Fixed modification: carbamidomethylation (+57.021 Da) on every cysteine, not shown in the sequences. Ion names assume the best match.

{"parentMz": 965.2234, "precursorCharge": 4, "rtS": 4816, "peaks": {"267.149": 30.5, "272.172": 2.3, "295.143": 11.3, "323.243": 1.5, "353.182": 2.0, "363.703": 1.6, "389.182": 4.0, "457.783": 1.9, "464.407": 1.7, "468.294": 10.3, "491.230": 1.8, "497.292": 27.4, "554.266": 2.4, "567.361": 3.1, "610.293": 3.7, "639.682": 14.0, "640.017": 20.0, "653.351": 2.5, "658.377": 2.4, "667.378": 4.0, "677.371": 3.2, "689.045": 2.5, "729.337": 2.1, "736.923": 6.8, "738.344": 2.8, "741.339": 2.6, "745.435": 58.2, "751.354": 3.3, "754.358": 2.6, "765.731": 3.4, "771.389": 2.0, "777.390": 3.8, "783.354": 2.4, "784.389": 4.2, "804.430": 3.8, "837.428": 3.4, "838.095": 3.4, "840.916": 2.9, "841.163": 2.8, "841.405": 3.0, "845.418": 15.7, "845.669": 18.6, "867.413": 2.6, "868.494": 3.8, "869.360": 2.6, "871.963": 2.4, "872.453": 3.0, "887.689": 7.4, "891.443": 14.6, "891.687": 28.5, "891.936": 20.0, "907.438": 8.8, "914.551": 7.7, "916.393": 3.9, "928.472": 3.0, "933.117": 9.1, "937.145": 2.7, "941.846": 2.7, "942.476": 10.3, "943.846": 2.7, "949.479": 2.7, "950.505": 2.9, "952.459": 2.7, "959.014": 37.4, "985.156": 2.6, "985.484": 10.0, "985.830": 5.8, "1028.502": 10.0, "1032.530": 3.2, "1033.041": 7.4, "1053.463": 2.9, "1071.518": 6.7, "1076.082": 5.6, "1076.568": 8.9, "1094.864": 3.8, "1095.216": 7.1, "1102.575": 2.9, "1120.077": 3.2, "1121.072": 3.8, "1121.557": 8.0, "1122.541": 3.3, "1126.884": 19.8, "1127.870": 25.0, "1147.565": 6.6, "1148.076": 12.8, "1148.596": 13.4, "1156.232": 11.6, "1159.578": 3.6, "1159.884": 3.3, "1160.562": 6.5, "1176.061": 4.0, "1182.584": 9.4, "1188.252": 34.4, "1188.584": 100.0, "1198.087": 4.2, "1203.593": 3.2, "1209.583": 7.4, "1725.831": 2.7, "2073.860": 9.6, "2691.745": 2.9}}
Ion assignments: y13++ 745.435, y13+++ 497.292, y17++ 959.014, y17+++ 639.682, y19++ 1076.082, y21++ 1148.076, y21+++ 765.731, y23+++ 837.428, y25+++ 942.476, y27+++ 985.156, y31+++ 1126.884, y33+++ 1188.252, y33++++ 891.443, b2 295.143, y13-NH3++ 736.923, y17-NH3++ 950.505, y22-NH3++ 1203.593, a2 267.149, internal-PSPA 353.182, y17+++ 13C 640.017, y33++++ 13C 891.687, y33++++ 13C2 891.936, y27+++ 13C 985.484, y33+++ 13C 1188.584
Rank 1: FFPSPAQEGAWESQGSSFPSQDPVLGLREPARPER with an M+1 precursor (confidence 65%); FFPSPAQEGAWESQGSSFPSQ[+0.9840]DPVLGLREPARPER (confidence 25%)
Precursor neutral mass: 3856.864 Da (M+1 peak)

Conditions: Sample origin: Homo sapiens. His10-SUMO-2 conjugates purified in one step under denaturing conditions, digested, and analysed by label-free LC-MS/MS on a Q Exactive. Digestion enzyme: trypsin. Which fragmentation method? HCD.